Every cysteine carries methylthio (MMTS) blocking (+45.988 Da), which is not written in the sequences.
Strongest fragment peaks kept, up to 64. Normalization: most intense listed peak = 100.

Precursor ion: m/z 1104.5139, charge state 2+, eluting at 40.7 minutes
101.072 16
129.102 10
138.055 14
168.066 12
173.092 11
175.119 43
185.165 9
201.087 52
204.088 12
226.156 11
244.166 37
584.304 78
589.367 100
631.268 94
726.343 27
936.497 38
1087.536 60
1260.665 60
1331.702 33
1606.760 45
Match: AEVDMDTDAPQVSHKPGGEPK [probable]
Mods: none
Elemental formula: C92H146N26O35S
Precursor mass error: -1.5 ppm
Matched intensity: 45%
Cleavages seen: 6 of 20
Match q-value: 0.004
Protein match: Dynein heavy chain, cytosolic (DYNC1H1, F1NKL4)
Residues: 940-960
Precursor neutral mass: 2207.013 Da
Assigned peaks: 101.072 immonium Q; 129.102 y1-H2O; 173.092 a2; 201.087 b2; 226.156 y2-H2O; 244.166 y2; 584.304 y6; 936.497 y9; 1260.665 y12; 1331.702 y13

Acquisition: The sample comes from Gallus gallus. Recorded for this sample: strain: specific-pathogen-free White Leghorn; material: spleen; time: 4 days post-infection. Proteolysis was carried out with trypsin. Acquisition was done on Q Exactive.